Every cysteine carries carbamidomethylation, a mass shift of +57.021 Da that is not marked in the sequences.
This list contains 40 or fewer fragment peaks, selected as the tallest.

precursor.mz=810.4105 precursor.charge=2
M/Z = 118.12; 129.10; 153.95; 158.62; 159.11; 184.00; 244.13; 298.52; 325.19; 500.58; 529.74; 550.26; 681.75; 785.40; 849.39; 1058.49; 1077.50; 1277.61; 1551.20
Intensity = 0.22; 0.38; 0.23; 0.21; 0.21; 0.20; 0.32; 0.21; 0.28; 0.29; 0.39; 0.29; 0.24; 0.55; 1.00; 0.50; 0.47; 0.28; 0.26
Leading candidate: VGSVSIDLPAMM[Oxidation]QQK
Match confidence: 0.85
Lower-ranked matches: VGSVSIDLPAM[Oxidation]MQQK (0.05)
The doubt is over which residue is modified.
Mods: oxidation on M12
Elemental formula: C68H118N18O23S2
Calculated monoisotopic mass: 1618.8059 Da
Precursor error: +0.4 ppm
Share of listed intensity explained: 55%
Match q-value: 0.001
Protein match: Dihydrolipoyl dehydrogenase (LOC112294508, A9SNH9)
Organism: Physcomitrium patens
Order not fixed by the main ion series: V1-S3, S5-I6, D7-L8, P9-M11, M12-K15
Peak labels, taking the likeliest candidate: 129.10 -> a2, 244.13 -> b3, 325.19 -> b4-H2O, 550.26 -> y4, 785.40 -> y7-CH4SO, 849.39 -> y7, 1077.50 -> y9, 1277.61 -> y11

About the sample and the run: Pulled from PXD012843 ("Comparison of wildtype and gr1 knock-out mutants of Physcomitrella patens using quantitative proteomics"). Organism(s): Physcomitrium patens. The sample: material: protonema; treatment: low light; mixed genotypes: wild type background (plastid roGFP2 sensor line) and gr1 knockout. The peptides result from digestion with trypsin. The measurements used Q Exactive as the mass spectrometer and HCD for fragmentation.